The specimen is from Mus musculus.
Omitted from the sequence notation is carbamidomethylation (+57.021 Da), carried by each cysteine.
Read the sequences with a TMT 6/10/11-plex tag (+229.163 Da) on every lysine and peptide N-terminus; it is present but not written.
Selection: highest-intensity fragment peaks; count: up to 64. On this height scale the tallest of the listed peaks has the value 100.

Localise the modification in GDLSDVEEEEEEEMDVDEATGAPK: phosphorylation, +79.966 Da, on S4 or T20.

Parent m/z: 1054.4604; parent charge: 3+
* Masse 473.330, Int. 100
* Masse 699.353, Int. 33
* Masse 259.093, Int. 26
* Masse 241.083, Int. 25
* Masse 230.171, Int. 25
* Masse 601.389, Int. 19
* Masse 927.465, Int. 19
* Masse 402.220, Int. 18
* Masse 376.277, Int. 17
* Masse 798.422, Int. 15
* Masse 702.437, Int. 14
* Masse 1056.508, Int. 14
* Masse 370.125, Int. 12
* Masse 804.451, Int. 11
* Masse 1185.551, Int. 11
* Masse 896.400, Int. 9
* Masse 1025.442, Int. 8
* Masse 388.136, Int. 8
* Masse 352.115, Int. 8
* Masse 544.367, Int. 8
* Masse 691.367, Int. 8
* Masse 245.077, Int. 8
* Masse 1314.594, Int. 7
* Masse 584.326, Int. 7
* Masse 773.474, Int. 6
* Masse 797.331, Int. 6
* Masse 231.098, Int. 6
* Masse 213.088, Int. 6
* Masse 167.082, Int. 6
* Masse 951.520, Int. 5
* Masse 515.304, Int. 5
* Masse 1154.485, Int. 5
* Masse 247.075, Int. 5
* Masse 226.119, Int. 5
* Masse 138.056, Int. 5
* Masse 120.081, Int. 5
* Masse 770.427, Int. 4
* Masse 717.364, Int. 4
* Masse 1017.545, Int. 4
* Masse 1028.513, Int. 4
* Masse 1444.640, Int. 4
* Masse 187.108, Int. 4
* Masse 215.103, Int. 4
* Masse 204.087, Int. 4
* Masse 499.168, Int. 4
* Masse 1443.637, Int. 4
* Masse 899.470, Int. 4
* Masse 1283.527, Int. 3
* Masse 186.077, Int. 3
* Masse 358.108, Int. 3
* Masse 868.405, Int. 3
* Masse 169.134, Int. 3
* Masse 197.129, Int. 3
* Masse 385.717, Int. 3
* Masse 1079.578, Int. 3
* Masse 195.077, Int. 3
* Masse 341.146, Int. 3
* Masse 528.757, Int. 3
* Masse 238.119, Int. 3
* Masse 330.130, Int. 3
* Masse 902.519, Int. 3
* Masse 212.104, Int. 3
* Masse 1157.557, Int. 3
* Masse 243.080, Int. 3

The modification sits at S4, so the peptide is GDLS(+79.97)DVEEEEEEEMDVDEATGAPK. The ion evidence from y5 at 702.437, b6 at 896.400 and b7 at 1025.442 matches a modified S4 and not a modification on T20.

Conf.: 0.99
Peak assignments: 187.11 (int. DV-CO) | 215.10 (int. DV) | 226.12 (int. GAP) | 230.17 (cleaved tag) | 231.10 (int. EE-CO) | 241.08 (int. EE-H2O) | 245.08 (int. DE) | 247.08 (int. MD) | 259.09 (int. EE) | 330.13 (int. DVD) | 370.13 (int. EEE-H2O) | 376.28 (y1) | 388.14 (int. EEE) | 402.22 (b2) | 473.33 (y2) | 515.30 (b3) | 544.37 (y3) | 584.33 (b4-H3PO4) | 601.39 (y4) | 699.35 (b5-H3PO4) | 702.44 (y5) | 773.47 (y6) | 797.33 (b5) | 798.42 (b6-H3PO4) | 868.41 (a6) | 896.40 (b6) | 902.52 (y7) | 927.47 (b7-H3PO4) | 1017.55 (y8) | 1025.44 (b7) | 1056.51 (b8-H3PO4) | 1154.49 (b8) | 1185.55 (b9-H3PO4) | 1283.53 (b9) | 1314.59 (b10-H3PO4) | 1443.64 (b11-H3PO4) | 1444.64 (b11-H3PO4 iso1)